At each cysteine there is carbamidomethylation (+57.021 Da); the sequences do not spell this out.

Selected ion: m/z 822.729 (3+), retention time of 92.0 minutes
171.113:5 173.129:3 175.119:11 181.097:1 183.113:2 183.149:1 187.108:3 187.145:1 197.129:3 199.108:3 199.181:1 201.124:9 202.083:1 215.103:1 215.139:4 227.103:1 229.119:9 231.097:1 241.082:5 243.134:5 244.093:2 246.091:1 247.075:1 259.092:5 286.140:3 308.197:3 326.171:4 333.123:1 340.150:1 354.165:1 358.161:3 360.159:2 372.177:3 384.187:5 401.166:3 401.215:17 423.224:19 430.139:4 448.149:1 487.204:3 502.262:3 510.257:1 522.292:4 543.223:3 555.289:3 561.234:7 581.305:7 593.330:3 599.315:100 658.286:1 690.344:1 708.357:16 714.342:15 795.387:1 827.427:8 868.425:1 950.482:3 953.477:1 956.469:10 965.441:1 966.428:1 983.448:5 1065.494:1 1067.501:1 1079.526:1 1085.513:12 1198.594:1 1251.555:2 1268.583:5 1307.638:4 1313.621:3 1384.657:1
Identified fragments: 175.119 [y1], 401.215 [y3], 502.262 [y4], 599.315 [y5], 714.342 [y6], 827.427 [y7], 956.469 [y8], 1085.513 [y9], 1198.594 [y10], 1313.621 [y11], 1384.657 [y12], 953.477 [y17++], 229.119 [b2], 360.159 [b3], 561.234 [b5], 658.286 [b6], 868.425 [b8], 983.448 [b9], 1268.583 [b12], 384.187 [y3-NH3], 581.305 [y5-H2O], 1067.501 [y9-H2O], 543.223 [b5-H2O], 965.441 [b9-H2O], 966.428 [b9-NH3], 1065.494 [b10-NH3], 1251.555 [b12-NH3], 201.124 [a2], 171.113 [int. VA], 181.097 [int. PT-H2O], 187.108 [int. DV-CO], 199.108 [int. PT], 202.083 [int. NS], 215.103 [int. DV], 215.139 [int. IE-CO], 227.103 [int. PE], 231.097 [int. EE-CO], 241.082 [int. EE-H2O], 243.134 [int. IE], 246.091 [int. MN], 247.075 [int. DM], 259.092 [int. EE], 286.140 [int. DVA], 308.197 [int. PPL], 326.171 [int. PLD], 333.123 [int. MNS], 340.150 [int. DIE-H2O], 354.165 [int. IEE-H2O], 358.161 [int. DIE], 372.177 [int. IEE], 401.166 [int. DVAD], 423.224 [int. PPLD], 448.149 [int. DMNS], 487.204 [int. DIEE], 522.292 [int. PPLDV], 593.330 [int. PPLDVA]
Putative IDs:
#1 IDMNSPPLDVADIEELDPTPER (0.99)
Modified residues: none
Theoretical neutral mass: 2465.1632 Da
Intensity explained: 87%
Bond coverage: 17 of 21
Order not shown by the fragments: I1-D2, N4-S5, P7-L8, P20-E21

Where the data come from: Peptides were generated by digestion with trypsin. Recorded on Q Exactive.